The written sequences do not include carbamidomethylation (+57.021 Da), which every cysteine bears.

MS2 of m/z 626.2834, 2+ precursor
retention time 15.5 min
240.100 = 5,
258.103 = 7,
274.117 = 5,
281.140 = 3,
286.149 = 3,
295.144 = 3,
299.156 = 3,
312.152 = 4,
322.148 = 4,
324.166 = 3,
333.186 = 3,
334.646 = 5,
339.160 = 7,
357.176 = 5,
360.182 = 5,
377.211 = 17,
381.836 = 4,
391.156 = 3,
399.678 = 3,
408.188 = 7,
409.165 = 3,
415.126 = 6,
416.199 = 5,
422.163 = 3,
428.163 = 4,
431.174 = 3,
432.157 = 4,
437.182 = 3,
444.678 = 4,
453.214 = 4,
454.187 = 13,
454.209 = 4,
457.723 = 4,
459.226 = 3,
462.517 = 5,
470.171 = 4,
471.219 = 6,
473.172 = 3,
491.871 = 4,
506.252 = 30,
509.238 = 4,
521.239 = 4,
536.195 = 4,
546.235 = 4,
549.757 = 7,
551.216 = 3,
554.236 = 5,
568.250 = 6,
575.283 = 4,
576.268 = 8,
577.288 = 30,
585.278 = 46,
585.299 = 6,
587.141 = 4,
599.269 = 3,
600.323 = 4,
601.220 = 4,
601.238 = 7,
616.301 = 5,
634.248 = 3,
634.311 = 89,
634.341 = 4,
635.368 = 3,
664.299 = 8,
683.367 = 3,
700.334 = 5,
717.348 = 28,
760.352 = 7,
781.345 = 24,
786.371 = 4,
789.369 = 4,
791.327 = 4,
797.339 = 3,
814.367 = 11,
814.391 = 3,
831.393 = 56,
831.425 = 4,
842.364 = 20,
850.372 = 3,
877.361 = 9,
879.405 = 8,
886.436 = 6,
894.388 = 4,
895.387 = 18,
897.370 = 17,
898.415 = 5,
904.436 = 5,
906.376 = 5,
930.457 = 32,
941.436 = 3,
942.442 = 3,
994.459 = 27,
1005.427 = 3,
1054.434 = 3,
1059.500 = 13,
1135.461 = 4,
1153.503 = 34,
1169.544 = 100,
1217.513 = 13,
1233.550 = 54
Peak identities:
* 634.311 = y6
* 831.393 = y8-CH4SO
* 930.457 = y9-CH4SO
* 577.288 = y5
* 506.252 = y4
* 717.348 = y7-CH4SO
* 994.459 = y9
* 781.345 = y7
* 895.387 = y8
* 377.211 = y3
* 1059.500 = y10-CH4SO
* 454.187 = b4-NH3
* 877.361 = y8-H2O
* 258.103 = b2
* 339.160 = b3-H2O
* 471.219 = b4
* 357.176 = b3
* 360.182 = y3-NH3
* 616.301 = y6-H2O
* 240.100 = b2-H2O
* 601.220 = b5-NH3
* 453.214 = b4-H2O
First choice: QEVNM[Oxidation]GAETTR (very strong)
Modified residues: oxidation on M5 | Formula: C48H82N16O21S | Theoretical neutral mass: 1250.5561 Da | Precursor mass error: -3.1 ppm | Bond coverage: 7 of 10 | Source protein: Complement C3-like (LOC116042833, A0A8C9WYS2) | Residues: 878-888

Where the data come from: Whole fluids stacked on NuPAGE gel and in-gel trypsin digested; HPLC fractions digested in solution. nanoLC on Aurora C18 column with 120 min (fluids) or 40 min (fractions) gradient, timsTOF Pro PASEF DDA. Proteolysis: trypsin. These spectra were measured on timsTOF Pro.